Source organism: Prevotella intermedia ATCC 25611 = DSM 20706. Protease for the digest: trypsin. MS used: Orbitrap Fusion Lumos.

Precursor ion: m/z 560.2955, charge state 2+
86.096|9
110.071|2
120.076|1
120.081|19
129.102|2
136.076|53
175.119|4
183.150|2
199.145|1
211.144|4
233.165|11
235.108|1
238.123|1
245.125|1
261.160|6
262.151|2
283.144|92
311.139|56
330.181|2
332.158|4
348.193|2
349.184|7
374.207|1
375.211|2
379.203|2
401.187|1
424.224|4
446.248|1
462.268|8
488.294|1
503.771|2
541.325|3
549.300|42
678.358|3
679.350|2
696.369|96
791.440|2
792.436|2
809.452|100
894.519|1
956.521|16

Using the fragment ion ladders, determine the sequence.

A neutral mass of 1118.576 Da follows from the precursor at m/z 560.2955 with charge 2+.

The y series is read from the C-terminus and starts from water plus a proton (19.018):
y1 175.119: +156.101 = R
y2 262.151: +87.032 = S
y3 349.184: +87.033 = S
y4 462.268: +113.084 = L/I
y5 549.300: +87.032 = S
y6 696.369: +147.069 = F
y7 809.452: +113.083 = L/I
y8 956.521: +147.069 = F
End of the y ladder to MH+: 163.06 = Y

Reading the b ions from the N-terminus, with a proton (1.007) as the start:
b2 311.139: +310.132 = a gap that may be F + Y (this step gives no order)
b3 424.224: +113.085 = L/I

The sequence assigned to this spectrum is YFIFSLSSR, and its computed mass is 1118.576 Da. These steps cannot tell L from I.

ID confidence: confident
Interpreted peaks: 809.452 = y(7)+; 696.369 = y(6)+; 283.144 = a(2)+; 311.139 = b(2)+; 136.076 = imm(Y); 549.300 = y(5)+; 120.081 = imm(F); 956.521 = y(8)+; 233.165 = int. FI-CO; 86.096 = imm(L/I); 462.268 = y(4)+; 349.184 = y(3)+; 261.160 = int. FI; 424.224 = b(3)+; 175.119 = y(1)+; 332.158 = y(3)-NH3+; 678.358 = y(6)-H2O+; 792.436 = y(7)-H2O+ isotope; 262.151 = y(2)+; 791.440 = y(7)-H2O+; 330.181 = int. IFS-H2O; 348.193 = int. IFS; 245.125 = y(2)-NH3+; 235.108 = int. FS